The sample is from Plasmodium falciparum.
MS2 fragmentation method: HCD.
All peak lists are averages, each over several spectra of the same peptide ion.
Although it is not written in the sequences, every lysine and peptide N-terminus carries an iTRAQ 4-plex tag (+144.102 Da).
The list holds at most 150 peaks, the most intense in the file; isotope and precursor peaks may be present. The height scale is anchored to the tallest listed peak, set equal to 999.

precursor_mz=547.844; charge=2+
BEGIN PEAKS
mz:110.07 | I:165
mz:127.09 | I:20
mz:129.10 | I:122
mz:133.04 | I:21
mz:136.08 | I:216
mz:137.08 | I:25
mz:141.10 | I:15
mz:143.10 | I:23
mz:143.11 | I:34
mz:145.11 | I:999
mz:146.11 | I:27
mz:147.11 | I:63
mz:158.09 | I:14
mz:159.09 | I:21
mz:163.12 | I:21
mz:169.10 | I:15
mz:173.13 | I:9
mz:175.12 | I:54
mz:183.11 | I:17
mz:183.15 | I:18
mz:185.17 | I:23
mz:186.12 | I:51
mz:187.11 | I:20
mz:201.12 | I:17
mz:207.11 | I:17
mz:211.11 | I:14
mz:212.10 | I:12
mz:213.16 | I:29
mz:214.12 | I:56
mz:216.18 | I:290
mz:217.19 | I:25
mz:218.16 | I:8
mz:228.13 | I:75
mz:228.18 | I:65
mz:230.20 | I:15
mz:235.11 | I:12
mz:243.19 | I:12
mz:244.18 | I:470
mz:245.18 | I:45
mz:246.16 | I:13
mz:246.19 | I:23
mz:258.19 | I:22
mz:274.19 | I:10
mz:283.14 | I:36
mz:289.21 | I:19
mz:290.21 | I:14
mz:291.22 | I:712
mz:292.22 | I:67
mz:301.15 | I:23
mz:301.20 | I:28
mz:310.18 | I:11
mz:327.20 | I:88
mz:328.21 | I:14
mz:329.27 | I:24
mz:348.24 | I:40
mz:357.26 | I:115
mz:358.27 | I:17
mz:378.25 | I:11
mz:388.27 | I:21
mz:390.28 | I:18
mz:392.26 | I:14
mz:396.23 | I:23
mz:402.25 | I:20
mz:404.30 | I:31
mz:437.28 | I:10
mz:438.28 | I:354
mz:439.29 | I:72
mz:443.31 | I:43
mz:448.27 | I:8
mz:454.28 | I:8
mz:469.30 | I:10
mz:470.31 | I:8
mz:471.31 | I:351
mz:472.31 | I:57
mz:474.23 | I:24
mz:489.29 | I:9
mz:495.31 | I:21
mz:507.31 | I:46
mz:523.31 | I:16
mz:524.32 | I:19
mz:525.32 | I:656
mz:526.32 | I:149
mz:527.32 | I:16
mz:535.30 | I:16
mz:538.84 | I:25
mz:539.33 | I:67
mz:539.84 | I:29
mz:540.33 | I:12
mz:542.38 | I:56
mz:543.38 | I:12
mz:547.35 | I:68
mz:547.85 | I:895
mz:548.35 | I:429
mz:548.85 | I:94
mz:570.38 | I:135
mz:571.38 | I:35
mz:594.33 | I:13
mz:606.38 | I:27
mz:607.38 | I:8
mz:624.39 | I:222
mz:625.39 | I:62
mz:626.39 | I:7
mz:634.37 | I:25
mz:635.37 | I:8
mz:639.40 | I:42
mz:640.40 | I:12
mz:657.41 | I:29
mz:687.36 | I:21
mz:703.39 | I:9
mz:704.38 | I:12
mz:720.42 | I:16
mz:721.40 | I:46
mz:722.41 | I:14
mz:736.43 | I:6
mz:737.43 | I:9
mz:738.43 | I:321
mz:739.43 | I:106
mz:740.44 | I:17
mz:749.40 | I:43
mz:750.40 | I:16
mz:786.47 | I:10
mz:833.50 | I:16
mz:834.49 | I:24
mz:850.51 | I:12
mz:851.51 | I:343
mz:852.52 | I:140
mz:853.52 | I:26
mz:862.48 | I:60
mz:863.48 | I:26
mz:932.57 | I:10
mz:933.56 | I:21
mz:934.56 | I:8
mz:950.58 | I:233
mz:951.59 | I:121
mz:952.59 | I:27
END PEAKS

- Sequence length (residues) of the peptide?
  The peptide has 7 residues.

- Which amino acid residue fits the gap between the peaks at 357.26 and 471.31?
  Here the gap is 114.05, a match for asparagine (N) with its residue mass of 114.04.

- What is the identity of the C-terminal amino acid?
  Lysine, K.

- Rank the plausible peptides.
  1. VINVSFK	99%

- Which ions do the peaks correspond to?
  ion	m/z
whole tag	145.11
parent 2+	547.85
y1	291.22
y3	525.32
b1	244.18
parent 2+ 13C	548.35
y2	438.28
b3	471.31
y6	851.51
y5	738.43
a1	216.18
y4	624.39
y3 13C	526.32
y6 13C	852.52
b4	570.38
b2	357.26
y5 13C	739.43
parent 2+ 13C2	548.85
internal INV	327.20
internal IN	228.13
y2 13C	439.29
parent-NH3 2+	539.33
y1 13C	292.22
y4 13C	625.39
b3 13C	472.31
a4	542.38
internal NV	214.12
internal NV-CO	186.12
y3-H2O	507.31
y5-NH3	721.40
b1 13C	245.18
a3	443.31
b5-H2O	639.40
internal NVS-H2O	283.14
b4 13C	571.38
parent-NH3 2+ 13C	539.84
b5	657.41
whole tag 13C	146.11
y4-H2O	606.38
y6 13C2	853.52
a1 13C	217.19
parent-H2O 2+	538.84
a2	329.27
y6-NH3	834.49
internal NVS	301.15
internal VS	187.11
internal SF-CO	207.11
b2 13C	358.27
y5 13C2	740.44
y6-H2O	833.50
y5-H2O	720.42
y3 13C2	527.32
internal VS-H2O	169.10
y5-NH3 13C	722.41
internal INV 13C	328.21
a4 13C	543.38
b5-H2O 13C	640.40
internal SF	235.11
parent-NH3 2+ 13C2	540.33
b6-H2O	786.47
y1-NH3	274.19
b3-NH3	454.28
y4-H2O 13C	607.38
y4 13C2	626.39

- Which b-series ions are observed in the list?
  b1, b2, b3, b4 and b5.

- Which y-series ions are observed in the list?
  y1, y2, y3, y4, y5 and y6.

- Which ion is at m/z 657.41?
  The peak at m/z 657.41 is the ion b5, which here means the first 5 residues (VINVS), charge 1+.